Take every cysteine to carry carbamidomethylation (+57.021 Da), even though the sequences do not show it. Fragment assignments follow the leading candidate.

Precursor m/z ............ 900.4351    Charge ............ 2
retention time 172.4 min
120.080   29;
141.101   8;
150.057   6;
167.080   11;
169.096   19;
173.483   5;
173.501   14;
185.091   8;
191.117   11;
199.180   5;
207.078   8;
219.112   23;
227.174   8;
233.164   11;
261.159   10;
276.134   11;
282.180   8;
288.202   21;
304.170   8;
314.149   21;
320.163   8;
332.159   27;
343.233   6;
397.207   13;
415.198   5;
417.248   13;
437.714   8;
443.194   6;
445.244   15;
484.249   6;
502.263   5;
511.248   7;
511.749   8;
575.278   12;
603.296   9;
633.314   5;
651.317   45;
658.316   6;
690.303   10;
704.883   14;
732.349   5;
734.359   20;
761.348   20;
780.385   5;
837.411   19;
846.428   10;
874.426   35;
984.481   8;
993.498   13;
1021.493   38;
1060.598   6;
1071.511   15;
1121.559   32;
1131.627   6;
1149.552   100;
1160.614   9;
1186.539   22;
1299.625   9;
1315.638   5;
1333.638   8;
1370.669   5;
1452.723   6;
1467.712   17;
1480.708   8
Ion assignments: [(120.080, "Imm-F"), (150.057, "y(1)"), (167.080, "PS-H2O internal"), (185.091, "PS internal"), (207.078, "y(2)"), (233.164, "LF-CO internal"), (261.159, "LF internal"), (276.134, "FQ internal"), (314.149, "PSF-H2O internal"), (320.163, "y(3)"), (332.159, "PSF internal"), (437.714, "b(7) 2+"), (445.244, "PSFL internal"), (502.263, "PSFLG internal"), (511.248, "b(8) 2+"), (511.749, "b(8) 2+ M+1"), (575.278, "b(9) 2+"), (633.314, "y(6)-H2O"), (651.317, "y(6)"), (658.316, "b(11)-H2O 2+"), (690.303, "b(5)"), (732.349, "b(12)-NH3 2+"), (761.348, "b(6)"), (846.428, "a(7)"), (874.426, "b(7)"), (993.498, "a(8)"), (1021.493, "b(8)"), (1121.559, "a(9)"), (1149.552, "b(9)"), (1315.638, "b(11)-H2O"), (1333.638, "b(11)"), (1480.708, "b(12)")]
ID: FRCPEALFQPSFLGM
ID confidence: very strong, 99%
Calculated mass: 1798.8535 Da | Backbone bonds with an ion: 9 of 14 | Termini: one end was not made by the enzyme | Order taken from the database: F1-E5, P10-S11

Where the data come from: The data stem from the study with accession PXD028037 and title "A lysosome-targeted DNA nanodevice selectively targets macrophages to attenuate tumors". The sample under study is from Mus musculus. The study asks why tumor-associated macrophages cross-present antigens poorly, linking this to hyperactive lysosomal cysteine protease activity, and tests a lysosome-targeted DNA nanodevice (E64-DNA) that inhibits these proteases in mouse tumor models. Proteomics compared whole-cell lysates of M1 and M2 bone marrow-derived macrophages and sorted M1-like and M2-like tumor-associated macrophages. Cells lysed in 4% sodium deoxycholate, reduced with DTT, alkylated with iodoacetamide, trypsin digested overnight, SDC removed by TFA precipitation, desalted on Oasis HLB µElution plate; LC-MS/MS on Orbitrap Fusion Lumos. Digestion enzyme: trypsin. The fragmentation method was HCD, and the measurements were made on Orbitrap Fusion Lumos.